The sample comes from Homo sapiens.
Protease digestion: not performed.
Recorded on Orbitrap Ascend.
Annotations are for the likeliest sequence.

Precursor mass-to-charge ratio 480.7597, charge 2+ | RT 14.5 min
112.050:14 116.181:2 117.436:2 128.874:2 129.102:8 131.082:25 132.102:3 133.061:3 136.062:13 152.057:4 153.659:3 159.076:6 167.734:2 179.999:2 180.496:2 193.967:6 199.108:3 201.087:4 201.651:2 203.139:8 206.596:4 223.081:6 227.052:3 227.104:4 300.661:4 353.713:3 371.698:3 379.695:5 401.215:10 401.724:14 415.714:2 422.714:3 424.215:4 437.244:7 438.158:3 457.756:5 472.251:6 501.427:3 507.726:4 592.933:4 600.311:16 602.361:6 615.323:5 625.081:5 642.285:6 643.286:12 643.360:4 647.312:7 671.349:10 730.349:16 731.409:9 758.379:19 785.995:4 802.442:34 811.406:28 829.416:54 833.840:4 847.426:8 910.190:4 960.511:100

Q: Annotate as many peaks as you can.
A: precursor 960.511, b8 829.416, y7 802.442, b8-H2O 811.406, a2 131.082, b7 758.379, y7++ 401.724, y6 731.409, y2 203.139, y8++ 437.244, b2 159.076, y5 602.361, b7++ 379.695, y1 132.102

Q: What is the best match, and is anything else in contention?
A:
1. SAAERDKAL: 99%

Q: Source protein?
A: tRNA (uracil-5-)-methyltransferase homolog A (TRMT2A, Q8IZ69), residues 118 to 126.